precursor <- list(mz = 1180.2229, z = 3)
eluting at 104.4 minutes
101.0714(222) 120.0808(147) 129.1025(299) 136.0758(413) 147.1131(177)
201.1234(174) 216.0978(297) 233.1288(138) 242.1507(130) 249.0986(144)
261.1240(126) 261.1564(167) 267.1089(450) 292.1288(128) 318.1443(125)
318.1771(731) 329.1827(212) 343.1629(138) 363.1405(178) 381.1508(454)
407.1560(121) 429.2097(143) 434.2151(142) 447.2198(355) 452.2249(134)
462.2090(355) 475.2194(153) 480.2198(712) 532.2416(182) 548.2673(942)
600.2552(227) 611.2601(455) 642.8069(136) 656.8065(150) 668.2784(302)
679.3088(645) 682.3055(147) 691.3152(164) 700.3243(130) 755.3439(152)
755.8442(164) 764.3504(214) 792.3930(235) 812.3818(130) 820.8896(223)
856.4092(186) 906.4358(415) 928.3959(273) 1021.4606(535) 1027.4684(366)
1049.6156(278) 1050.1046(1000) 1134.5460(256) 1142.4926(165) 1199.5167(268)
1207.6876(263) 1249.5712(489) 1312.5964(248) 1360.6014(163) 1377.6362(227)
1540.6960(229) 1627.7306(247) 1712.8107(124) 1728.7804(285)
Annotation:
ion	m/z
y(1) +K	147.1131
y(2) +N	261.1564
y(3) +G	318.1771
y(4) +E	447.2198
y(5) +T	548.2673
y(6) +M	679.3088
y(7) +L	792.3930
y(8) +N	906.4358
y(9) +D	1021.4606
y(10) +I	1134.5460
y(11) +D	1249.5712
y(12) +Q	1377.6362
y(13) +Y	1540.6960
y(14) +S	1627.7306
y(15) +T	1728.7804
b(2) +EH	267.1089
b(3) +N	381.1508
b(4) +V	480.2198
b(5) +M	611.2601
b(6) +G	668.2784
b(8) +PY	928.3959
b(9) +V	1027.4684
b(10) +D	1142.4926
b(11) +G	1199.5167
b(11)²⁺	600.2552
b(12) +L	1312.5964
b(12)²⁺	656.8065
b(13)²⁺ +S	700.3243
b(14)²⁺ +Q	764.3504
b(15)²⁺ +L	820.8896
b(16)²⁺ +A	856.4092
y(1)-H2O	129.1025
y(4)-H2O	429.2097
y(12)-NH3	1360.6014
b(2)-H2O	249.0986
b(3)-H2O	363.1405
b(4)-H2O	462.2090
b(13)-H2O²⁺	691.3152
b(14)-H2O²⁺	755.3439
b(15)-NH3²⁺	812.3818
a(4)	452.2249
internal LS	201.1234
internal SQ	216.0978
internal PY-CO	233.1288
internal QL	242.1507
internal PY	261.1240
internal YQ	292.1288
internal GPY	318.1443
internal LSQ	329.1827
internal IDN	343.1629
internal YQD	407.1560
internal PYVD	475.2194
internal PYVDG	532.2416
imm(Q)	101.0714
imm(Y)	136.0758
b(14)-H2O²⁺+i	755.8442
Matches:
#1 EHNVMGPYVDGLSQLAVTSYQDIDNLMTEGNK | 0.99
PTMs: none
Elemental formula: C151H236N40O54S2
Monoisotopic mass: 3537.6392 Da
Precursor mass error: +2.2 ppm
Matched intensity: 87%
Cleavages seen: 29 of 31
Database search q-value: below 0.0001
Order taken from the database: E1-H2, P7-Y8

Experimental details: The sample derives from Drosophila melanogaster. The protease used was trypsin. These are HCD spectra acquired on Q Exactive.